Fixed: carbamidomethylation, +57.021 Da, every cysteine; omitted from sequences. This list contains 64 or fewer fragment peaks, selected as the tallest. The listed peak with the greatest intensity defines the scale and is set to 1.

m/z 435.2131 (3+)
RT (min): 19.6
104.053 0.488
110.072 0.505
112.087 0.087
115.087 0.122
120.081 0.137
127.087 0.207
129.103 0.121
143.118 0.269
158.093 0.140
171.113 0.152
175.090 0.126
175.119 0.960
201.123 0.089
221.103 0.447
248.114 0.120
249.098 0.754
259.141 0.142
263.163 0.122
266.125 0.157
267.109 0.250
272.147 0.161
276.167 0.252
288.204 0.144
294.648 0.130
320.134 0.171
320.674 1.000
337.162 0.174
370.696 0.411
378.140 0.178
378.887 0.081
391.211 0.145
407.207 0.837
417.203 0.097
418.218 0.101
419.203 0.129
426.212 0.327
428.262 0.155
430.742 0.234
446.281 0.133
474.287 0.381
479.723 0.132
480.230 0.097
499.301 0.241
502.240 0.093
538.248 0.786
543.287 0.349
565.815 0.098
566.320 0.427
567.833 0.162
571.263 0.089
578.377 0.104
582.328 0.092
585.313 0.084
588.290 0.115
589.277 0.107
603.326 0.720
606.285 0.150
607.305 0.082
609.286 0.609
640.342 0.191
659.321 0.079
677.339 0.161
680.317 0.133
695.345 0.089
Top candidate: QHAVTSAAMMTR
ID confidence: 0.99
Modified residues: none; Error: +0.1 ppm; Explained intensity: 47%; Cleavages seen: 9 of 11; Source protein: methylmalonyl-CoA mutase (mutA, Q0RFZ7); Residues: 314-325; Protein's organism: Frankia alni
Peak labels:
104.053	Imm-M
110.072	Imm-H
112.087	Imm-R-NH3
143.118	int AV-CO
158.093	y1-NH3
171.113	int AV
175.119	y1
201.123	int VT
248.114	b2-H2O
249.098	b2-NH3
259.141	y2-NH3
266.125	b2
276.167	y2
320.134	b3-NH3
337.162	b3
407.207	y3
418.218	b4-H2O
419.203	b4-NH3
538.248	y4
588.290	y11^2
609.286	y5
677.339	b7-H2O
680.317	y6
695.345	b7

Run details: Sample: Frankia alni ACN14a. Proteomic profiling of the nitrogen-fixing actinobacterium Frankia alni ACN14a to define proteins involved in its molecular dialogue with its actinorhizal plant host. Conditions of this sample: strain: ACN14a. The proteins had been digested by trypsin. The mass spectrometer used for acquisition was Q Exactive.